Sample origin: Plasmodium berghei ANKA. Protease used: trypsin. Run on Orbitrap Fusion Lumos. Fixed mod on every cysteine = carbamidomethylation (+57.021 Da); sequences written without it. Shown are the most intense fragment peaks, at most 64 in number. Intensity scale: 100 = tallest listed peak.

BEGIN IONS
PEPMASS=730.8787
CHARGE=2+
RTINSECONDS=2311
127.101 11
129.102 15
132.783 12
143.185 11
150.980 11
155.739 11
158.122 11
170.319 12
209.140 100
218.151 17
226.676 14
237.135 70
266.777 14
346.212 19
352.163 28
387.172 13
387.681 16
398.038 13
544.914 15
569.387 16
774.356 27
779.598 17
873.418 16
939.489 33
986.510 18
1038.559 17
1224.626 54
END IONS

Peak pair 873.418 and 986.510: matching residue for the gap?
A gap of 113.092 fits leucine or isoleucine (L/I), residue mass 113.084.

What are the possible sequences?
HVDAVHDVIEQAK (99%)

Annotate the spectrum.
129.102	y1-H2O
209.140	a2
218.151	y2
237.135	b2
346.212	y3
352.163	b3
387.681	b7++
774.356	b7
873.418	b8
939.489	y8
986.510	b9
1038.559	y9
1224.626	y11

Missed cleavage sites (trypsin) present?
None were missed.

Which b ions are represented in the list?
b2, b3, b7, b8 and b9.